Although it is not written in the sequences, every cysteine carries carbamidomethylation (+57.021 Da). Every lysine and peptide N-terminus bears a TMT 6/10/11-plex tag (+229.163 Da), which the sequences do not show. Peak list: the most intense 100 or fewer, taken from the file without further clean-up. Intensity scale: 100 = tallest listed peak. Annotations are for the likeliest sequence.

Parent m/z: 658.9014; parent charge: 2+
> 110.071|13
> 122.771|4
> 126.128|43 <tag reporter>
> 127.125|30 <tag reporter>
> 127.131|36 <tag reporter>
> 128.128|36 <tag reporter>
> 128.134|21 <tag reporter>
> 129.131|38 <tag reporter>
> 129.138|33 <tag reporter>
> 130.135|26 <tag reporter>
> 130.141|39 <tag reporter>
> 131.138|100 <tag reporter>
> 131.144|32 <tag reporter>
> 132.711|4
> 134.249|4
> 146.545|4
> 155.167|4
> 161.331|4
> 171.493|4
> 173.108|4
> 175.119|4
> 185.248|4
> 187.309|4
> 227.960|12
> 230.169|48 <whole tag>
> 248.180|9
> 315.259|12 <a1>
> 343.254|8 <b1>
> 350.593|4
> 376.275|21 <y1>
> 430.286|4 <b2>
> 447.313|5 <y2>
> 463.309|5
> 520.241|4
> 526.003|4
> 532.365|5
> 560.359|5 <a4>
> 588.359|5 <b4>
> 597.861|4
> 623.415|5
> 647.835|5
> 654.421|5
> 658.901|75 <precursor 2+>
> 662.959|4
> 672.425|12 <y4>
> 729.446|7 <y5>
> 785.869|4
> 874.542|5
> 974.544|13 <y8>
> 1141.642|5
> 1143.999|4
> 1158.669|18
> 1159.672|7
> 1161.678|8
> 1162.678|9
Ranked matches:
1. ISGTGPQAK [near certain, 99%]
PTMs: only the fixed ones
Molecular formula: C52[13C]8H103N13[15N]2O17
Precursor error: +1.3 ppm
Matched intensity: 78%
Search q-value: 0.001
Order taken from the database: G3-T4, P6-Q7

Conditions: organism=Drosophila melanogaster. Recorded for this sample: material: embryos; time: 18-24 h after egg laying; extract: anti-HA immunoprecipitation; mixed conditions: BRWD3-HA IP and Oregon-R control IP, 3 replicates each. Enzymatic digestion was performed using trypsin. Spectra were acquired by HCD fragmentation; the instrument was Orbitrap Fusion.